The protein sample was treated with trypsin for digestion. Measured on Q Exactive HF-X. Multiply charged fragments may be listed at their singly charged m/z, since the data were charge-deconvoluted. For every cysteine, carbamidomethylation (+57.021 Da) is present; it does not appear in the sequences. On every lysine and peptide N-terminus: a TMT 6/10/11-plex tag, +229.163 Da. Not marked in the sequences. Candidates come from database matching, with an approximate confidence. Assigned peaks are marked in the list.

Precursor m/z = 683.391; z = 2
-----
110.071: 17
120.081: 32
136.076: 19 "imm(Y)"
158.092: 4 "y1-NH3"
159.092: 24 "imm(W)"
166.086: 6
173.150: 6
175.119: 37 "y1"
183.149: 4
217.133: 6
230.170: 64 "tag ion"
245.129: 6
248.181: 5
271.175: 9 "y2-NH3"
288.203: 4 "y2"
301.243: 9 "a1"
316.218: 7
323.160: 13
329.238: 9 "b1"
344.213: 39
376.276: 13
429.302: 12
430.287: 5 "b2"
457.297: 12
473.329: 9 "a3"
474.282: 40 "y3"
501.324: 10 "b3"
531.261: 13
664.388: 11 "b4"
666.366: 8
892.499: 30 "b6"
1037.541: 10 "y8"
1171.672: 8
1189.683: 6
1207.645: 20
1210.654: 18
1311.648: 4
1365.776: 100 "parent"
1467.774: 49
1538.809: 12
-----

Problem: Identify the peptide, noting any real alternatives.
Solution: VTAYLDWIR (99%)

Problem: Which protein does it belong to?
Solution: Transmembrane protease serine 11D (TMPRSS11D, O60235), residues 405 to 413.

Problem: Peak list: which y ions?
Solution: y1, y2, y3 and y8.

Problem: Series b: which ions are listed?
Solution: b1, b2, b3, b4 and b6.